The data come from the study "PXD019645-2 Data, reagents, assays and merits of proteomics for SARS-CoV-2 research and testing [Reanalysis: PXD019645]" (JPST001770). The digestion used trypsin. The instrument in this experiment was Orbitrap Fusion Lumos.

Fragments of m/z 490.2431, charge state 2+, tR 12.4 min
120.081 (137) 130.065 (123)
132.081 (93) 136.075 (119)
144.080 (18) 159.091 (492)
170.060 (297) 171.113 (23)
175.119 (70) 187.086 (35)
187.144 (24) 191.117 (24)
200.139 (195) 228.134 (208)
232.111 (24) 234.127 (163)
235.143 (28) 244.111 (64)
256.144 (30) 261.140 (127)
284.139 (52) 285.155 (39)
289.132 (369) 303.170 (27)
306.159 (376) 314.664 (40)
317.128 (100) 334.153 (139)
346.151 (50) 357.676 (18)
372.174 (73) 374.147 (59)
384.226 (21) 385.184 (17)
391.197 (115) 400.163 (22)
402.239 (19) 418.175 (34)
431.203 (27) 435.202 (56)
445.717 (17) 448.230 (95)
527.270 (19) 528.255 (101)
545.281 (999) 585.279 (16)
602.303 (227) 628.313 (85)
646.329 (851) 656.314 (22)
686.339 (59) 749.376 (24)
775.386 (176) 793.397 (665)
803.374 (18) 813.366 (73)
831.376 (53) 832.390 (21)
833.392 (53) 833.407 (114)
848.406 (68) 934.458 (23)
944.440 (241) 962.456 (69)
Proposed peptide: WFTPWSR, near certain, 99%
Share of listed intensity explained: 55% | Bonds covered: 5 of 6 | Measured neutral mass: 978.472 Da | Order not fixed by the main ion series: W5-S6
Marked peaks:
120.081 (137)[immonium F] 130.065 (123)[?]
132.081 (93)[?] 136.075 (119)[?]
144.080 (18)[?] 159.091 (492)[immonium W]
170.060 (297)[?] 171.113 (23)[?]
175.119 (70)[y(1)] 187.086 (35)[?]
187.144 (24)[?] 191.117 (24)[?]
200.139 (195)[?] 228.134 (208)[?]
232.111 (24)[?] 234.127 (163)[?]
235.143 (28)[?] 244.111 (64)[?]
256.144 (30)[int. PW-CO] 261.140 (127)[?]
284.139 (52)[int. PW] 285.155 (39)[?]
289.132 (369)[?] 303.170 (27)[?]
306.159 (376)[a(2)] 314.664 (40)[y(5)-H2O^2+]
317.128 (100)[?] 334.153 (139)[b(2)]
346.151 (50)[?] 357.676 (18)[?]
372.174 (73)[?] 374.147 (59)[?]
384.226 (21)[?] 385.184 (17)[int. TPW]
391.197 (115)[?] 400.163 (22)[?]
402.239 (19)[?] 418.175 (34)[?]
431.203 (27)[y(3)-NH3] 435.202 (56)[b(3)]
445.717 (17)[?] 448.230 (95)[y(3)]
527.270 (19)[y(4)-H2O] 528.255 (101)[y(4)-NH3]
545.281 (999)[y(4)] 585.279 (16)[?]
602.303 (227)[?] 628.313 (85)[y(5)-H2O]
646.329 (851)[y(5)] 656.314 (22)[?]
686.339 (59)[?] 749.376 (24)[?]
775.386 (176)[y(6)-H2O] 793.397 (665)[y(6)]
803.374 (18)[?] 813.366 (73)[?]
831.376 (53)[?] 832.390 (21)[?]
833.392 (53)[?] 833.407 (114)[?]
848.406 (68)[?] 934.458 (23)[?]
944.440 (241)[?] 962.456 (69)[?]